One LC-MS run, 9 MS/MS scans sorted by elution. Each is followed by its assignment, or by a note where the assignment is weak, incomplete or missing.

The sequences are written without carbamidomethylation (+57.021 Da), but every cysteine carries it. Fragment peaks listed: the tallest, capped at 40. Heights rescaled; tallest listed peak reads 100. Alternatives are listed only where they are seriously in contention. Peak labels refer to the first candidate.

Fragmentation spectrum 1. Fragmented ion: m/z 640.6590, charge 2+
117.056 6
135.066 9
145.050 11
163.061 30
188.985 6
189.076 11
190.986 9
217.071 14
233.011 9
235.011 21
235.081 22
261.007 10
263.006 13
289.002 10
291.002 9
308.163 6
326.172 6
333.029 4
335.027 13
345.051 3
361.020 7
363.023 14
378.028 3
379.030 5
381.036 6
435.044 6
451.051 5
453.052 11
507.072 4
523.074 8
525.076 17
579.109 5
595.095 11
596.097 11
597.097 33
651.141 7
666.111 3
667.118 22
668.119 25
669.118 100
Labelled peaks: no ion series assigned
Candidate peptides: not identified
Observed mass: 1279.303 Da

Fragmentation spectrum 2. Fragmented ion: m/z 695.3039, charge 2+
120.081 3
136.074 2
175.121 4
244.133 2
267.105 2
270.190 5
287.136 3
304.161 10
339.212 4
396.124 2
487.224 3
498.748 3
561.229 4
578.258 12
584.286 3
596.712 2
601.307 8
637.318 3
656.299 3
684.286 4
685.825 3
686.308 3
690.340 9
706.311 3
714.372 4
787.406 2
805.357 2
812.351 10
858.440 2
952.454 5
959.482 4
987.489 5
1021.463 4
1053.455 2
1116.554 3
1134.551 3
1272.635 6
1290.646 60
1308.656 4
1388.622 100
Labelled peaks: y1 175.121, y2-NH3 287.136, y2 304.161, precursor-H2O^2+ 686.308, y8 952.454, y9-H3PO4 1021.463
Candidate peptides:
  RNS(+79.97)TVM(+15.99)IMGER | about even
  RNS(+79.97)TVMIM(+15.99)GER | less likely
The doubt is over which residue is modified.
Observed mass: 1388.593 Da

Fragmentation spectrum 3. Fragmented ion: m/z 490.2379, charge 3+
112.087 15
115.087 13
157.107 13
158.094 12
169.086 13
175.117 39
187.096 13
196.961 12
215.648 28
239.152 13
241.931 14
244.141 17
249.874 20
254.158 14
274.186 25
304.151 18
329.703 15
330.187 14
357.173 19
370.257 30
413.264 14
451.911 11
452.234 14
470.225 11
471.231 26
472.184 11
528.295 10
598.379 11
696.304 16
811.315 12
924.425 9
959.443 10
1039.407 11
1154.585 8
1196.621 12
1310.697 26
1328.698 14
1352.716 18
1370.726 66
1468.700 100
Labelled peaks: no ion series assigned
Candidate peptides: unassigned
Observed mass: 1467.692 Da

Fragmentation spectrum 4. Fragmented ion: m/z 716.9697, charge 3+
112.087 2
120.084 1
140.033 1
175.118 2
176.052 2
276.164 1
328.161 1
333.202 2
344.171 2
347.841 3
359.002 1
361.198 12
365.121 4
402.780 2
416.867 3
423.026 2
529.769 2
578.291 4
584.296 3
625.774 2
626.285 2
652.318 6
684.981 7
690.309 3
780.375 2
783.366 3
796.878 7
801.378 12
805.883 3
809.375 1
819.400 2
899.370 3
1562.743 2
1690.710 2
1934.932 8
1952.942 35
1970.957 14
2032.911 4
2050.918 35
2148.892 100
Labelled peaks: imm(R-NH3) 112.087, imm(F) 120.084, y1 175.118, y2 276.164, a3 333.202, b3-NH3 344.171, b3 361.198, y10-H3PO4^2+ 529.769, y5 578.291, b6-H3PO4 584.296, b11^2+ 625.774, y8-H3PO4 801.378, y8 899.370, y16-H3PO4 1690.710, precursor 2148.892
Candidate peptides:
  FGRPGS(+79.97)SHSTRPGS(+79.97)SQSTR | less likely
  FGRPGSS(+79.97)HSTRPGS(+79.97)SQSTR | less likely
  FGRPGSSHS(+79.97)TRPGS(+79.97)SQSTR | less likely
The doubt is over which residue is modified.
Observed mass: 2147.887 Da

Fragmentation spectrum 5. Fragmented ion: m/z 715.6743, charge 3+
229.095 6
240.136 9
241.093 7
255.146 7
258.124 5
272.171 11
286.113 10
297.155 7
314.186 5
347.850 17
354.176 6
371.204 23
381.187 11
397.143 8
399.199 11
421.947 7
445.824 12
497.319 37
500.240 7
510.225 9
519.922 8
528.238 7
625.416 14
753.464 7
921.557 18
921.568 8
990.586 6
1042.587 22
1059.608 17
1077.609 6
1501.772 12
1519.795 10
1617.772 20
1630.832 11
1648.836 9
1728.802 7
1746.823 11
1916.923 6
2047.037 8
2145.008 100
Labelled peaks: b4 229.095, y2-NH3 255.146, y2 272.171, b5 286.113, internal PAQ 297.155, a6 371.204, b6-H2O 381.187, b6 399.199, y4 497.319, b7-H2O 510.225, b7 528.238, y5 625.416, y6 753.464, y8 921.568, y9-H3PO4 990.586, y10-H3PO4 1077.609, y14-H3PO4 1519.795, y14 1617.772, y15-H3PO4 1648.836, y15-H2O 1728.802, y15 1746.823, y17 1916.923, precursor 2145.008
Candidate peptides:
  GGGGGLEGEQQSS(+79.97)PAQKPKPR | highly likely
  GGGGGLEGEQQS(+79.97)SPAQKPKPR | less likely
The doubt is over which residue is modified.
Chemical formula: C85H142N29O34P; Error: -0.0 ppm; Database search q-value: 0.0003; Observed mass: 2144.001 Da

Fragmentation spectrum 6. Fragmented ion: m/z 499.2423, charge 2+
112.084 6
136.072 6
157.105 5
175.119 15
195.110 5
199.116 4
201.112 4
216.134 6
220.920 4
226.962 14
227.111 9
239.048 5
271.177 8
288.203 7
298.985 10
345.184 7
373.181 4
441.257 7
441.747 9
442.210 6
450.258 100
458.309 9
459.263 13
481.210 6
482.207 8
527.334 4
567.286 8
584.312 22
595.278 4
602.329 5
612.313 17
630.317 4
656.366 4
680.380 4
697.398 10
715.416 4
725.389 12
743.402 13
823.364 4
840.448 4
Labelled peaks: y1 175.119, b2-NH3 227.111, y2-NH3 271.177, y2 288.203, b3 373.181, b4-H3PO4 442.210, precursor-H3PO4^2+ 450.258, y4 458.309, y5-H3PO4 527.334, b6-H3PO4 612.313, b7-H3PO4 725.389, y7-H3PO4 743.402
Candidate peptides:
  RSES(+79.97)GLIR | highly likely
Chemical formula: C37H69N14O16P; Error: -5.3 ppm; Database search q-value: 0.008; Observed mass: 996.470 Da

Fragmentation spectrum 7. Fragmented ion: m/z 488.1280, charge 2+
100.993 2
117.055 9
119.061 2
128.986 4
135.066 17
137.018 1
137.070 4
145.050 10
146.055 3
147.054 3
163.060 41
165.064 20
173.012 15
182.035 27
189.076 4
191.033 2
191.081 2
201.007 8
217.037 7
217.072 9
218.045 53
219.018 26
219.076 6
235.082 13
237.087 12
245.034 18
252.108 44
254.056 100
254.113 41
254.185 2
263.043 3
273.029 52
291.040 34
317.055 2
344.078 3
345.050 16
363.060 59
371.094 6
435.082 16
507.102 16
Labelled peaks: no ion series assigned
Candidate peptides: unassigned
Observed mass: 974.241 Da

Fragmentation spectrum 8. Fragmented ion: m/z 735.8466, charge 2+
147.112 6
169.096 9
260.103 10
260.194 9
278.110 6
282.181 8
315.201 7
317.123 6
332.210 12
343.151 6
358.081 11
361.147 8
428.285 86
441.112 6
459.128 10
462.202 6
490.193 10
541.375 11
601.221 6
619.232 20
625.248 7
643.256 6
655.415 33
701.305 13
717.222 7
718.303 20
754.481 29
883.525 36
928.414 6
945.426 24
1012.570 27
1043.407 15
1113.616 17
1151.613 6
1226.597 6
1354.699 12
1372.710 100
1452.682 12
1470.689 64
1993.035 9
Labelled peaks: y1 147.112, y3-H2O 315.201, b4-H3PO4 361.147, b4 459.128, b5-H3PO4 490.193, b6-H3PO4 619.232, y6 655.415, b6 717.222, b7-H3PO4 718.303, y7 754.481, y8 883.525, y9 1012.570, b12-H3PO4 1226.597, precursor 1470.689
Candidate peptides:
  FS(+79.97)SGEEVKPPVSK | about even
  FS(+79.97)SEGEVKPPVSK | less likely
  FSS(+79.97)EGEVKPPVSK | less likely
Observed mass: 1469.679 Da

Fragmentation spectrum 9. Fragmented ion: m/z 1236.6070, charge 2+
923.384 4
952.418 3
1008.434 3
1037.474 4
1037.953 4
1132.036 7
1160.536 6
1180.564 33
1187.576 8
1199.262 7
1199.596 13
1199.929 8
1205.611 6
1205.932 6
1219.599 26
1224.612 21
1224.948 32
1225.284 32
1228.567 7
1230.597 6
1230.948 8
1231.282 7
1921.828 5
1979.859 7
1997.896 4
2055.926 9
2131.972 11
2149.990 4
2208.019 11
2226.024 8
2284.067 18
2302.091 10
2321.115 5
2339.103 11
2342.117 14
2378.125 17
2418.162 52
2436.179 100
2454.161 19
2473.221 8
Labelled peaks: no ion series assigned
Candidate peptides: not identified
Observed mass: 2471.199 Da

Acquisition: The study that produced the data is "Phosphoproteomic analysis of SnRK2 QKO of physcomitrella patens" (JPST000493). The sample: organism: Physcomitrella patens. The protein sample was treated with trypsin for digestion. The mass spectrometer used for acquisition was TripleTOF 5600.